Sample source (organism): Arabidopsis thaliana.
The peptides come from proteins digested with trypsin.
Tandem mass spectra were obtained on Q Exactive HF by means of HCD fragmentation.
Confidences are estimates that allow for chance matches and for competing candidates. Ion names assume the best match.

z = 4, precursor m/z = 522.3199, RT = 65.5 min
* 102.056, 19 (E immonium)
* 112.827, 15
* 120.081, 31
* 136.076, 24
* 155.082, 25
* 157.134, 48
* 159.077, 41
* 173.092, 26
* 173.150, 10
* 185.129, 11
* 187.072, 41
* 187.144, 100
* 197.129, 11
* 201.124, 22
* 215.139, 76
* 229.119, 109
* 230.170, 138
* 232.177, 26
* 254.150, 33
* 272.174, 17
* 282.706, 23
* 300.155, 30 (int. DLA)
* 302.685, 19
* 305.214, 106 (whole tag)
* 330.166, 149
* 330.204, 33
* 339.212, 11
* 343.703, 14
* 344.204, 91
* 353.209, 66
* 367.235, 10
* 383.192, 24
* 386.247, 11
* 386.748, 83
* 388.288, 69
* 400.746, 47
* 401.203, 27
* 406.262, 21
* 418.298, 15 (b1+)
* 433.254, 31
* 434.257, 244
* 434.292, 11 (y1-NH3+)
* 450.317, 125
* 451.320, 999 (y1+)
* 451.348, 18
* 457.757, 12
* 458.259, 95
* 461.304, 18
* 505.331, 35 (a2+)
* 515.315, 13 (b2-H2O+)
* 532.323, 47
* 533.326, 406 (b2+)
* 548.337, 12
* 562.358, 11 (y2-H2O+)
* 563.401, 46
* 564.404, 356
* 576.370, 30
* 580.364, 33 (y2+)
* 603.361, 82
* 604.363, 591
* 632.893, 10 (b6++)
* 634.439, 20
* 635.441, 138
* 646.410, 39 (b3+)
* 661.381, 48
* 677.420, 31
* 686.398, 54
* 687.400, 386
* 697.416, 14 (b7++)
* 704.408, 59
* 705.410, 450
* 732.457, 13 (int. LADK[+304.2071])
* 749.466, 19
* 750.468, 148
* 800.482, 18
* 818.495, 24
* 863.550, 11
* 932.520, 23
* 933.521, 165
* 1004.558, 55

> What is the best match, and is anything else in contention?
[+304.2071]-LDLADK[+304.2071]ELEK[+304.2071]
Chance of being right: 99%

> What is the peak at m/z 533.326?
The peak at m/z 533.326 is assigned to b2+, which represents the first 2 residues (LD), charge 1+.

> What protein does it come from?
Proton pump-interactor 1 (PPI1, O23144), residues 96 to 105 (not unique: other genes encoding it, 4).